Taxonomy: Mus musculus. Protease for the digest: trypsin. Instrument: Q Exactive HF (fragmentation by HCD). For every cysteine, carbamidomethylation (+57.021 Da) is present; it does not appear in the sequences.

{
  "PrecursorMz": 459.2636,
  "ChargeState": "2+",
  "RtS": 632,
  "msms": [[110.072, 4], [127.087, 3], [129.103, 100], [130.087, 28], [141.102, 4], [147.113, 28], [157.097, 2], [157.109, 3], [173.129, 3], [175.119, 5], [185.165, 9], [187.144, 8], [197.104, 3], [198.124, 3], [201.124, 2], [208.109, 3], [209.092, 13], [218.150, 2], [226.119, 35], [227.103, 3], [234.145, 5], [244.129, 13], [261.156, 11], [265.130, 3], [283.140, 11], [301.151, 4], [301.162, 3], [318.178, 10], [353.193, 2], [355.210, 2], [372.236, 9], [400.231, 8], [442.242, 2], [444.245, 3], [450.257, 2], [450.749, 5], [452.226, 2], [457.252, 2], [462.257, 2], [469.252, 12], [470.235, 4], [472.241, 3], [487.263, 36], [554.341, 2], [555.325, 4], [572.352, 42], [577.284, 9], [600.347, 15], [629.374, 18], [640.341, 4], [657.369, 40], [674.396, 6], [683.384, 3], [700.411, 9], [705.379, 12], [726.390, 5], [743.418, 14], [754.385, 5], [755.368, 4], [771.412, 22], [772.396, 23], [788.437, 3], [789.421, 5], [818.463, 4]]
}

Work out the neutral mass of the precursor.
The m/z less the proton mass (1.00728), all multiplied by 2, is 916.513 Da.

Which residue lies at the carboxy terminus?
Lysine [K].

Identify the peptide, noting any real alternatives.
1) RGSVSLGNK	0.99

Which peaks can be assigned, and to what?
m/z 147.113: y1
m/z 261.156: y2
m/z 318.178: y3
m/z 301.162: b3
m/z 400.231: b4
m/z 487.263: b5
m/z 600.347: b6
m/z 657.369: b7
m/z 771.412: b8
m/z 129.103: y1-H2O
m/z 130.087: y1-NH3
m/z 244.129: y2-NH3
m/z 301.151: y3-NH3
m/z 197.104: b2-NH3
m/z 469.252: b5-H2O
m/z 470.235: b5-NH3
m/z 640.341: b7-NH3
m/z 754.385: b8-NH3
m/z 372.236: a4
m/z 572.352: a6
m/z 629.374: a7
m/z 743.418: a8
m/z 450.257: parent-H2O^2
m/z 450.749: parent-NH3^2
m/z 173.129: internal SL-CO
m/z 201.124: internal SL

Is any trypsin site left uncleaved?
The missed-cleavage count is 1, with no cut after R1.